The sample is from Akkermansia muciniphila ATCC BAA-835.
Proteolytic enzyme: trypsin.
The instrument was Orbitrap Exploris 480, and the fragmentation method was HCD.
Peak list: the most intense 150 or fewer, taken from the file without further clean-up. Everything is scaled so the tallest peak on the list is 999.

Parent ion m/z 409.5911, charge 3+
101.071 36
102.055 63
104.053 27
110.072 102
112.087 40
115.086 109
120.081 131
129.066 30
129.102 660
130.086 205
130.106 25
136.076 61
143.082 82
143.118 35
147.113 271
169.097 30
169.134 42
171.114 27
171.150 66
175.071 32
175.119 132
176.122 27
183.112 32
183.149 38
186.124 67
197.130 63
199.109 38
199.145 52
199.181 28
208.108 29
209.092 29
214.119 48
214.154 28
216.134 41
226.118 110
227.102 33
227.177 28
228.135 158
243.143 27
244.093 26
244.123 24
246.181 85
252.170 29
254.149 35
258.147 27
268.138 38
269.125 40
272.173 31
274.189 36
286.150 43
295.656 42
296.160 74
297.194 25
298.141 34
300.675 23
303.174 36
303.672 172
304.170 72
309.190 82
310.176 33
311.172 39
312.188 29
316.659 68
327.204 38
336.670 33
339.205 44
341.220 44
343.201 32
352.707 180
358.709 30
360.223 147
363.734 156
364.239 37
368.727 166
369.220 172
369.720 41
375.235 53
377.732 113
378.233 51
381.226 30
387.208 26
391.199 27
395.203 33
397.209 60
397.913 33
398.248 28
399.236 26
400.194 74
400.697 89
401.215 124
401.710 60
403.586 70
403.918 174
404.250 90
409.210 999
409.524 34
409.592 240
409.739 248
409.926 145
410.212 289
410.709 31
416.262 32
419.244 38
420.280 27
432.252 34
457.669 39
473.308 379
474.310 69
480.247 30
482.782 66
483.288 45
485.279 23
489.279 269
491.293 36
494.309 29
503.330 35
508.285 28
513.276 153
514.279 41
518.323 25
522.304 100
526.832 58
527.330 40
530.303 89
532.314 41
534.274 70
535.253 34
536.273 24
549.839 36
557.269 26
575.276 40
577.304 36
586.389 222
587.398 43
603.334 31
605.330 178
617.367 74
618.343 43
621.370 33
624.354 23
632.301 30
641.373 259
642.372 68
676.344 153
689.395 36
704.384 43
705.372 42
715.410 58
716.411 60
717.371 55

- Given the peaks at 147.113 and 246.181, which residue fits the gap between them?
  The gap is 99.068, which matches valine (V), residue mass 99.068.

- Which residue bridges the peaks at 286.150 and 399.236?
  The gap comes to 113.086. The residue that fits is leucine or isoleucine (L/I), residue mass 113.084.

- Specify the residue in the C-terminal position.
  Lysine (K).

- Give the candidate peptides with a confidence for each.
  ERINKLLNVK
Match confidence: 99%

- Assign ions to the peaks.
    102.06 a1+
  112.09 immonium R-NH3
  129.10 y1-H2O+
  130.09 y1-NH3+
  130.11 y1-H2O+ iso1
  147.11 y1+
  246.18 y2+
  268.14 b2-H2O+
  269.13 b2-NH3+
  286.15 b2+
  312.19 b5-H2O++
  327.20 int. LNV
  341.22 int. LLN
  343.20 y3-NH3+
  360.22 y3+
  368.73 b6-H2O++
  369.22 b6-NH3++
  369.72 b6-NH3++ iso1
  377.73 b6++
  378.23 b6++ iso1
  381.23 b3-H2O+
  399.24 b3+
  403.59 precursor-H2O+++
  403.92 precursor-NH3+++
  404.25 precursor-NH3+++ iso1
  409.59 precursor+++
  409.93 precursor+++ iso1
  473.31 y4+
  474.31 y4+ iso1
  482.78 b8-NH3++
  483.29 b8-NH3++ iso1
  485.28 a4+
  491.29 b8++
  513.28 b4+
  514.28 b4+ iso1
  532.31 b9-NH3++
  586.39 y5+
  587.40 y5+ iso1
  624.35 b5-NH3+
  641.37 b5+
  642.37 b5+ iso1

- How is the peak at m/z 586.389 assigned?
  m/z 586.389 is due to y5+, that is, the last 5 residues (LLNVK), charge 1+.

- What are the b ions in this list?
  b2, b3, b4, b5, b6 and b8.

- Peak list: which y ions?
  y1, y2, y3, y4 and y5.

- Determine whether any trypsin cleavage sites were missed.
  2 altogether: after R2 and K5.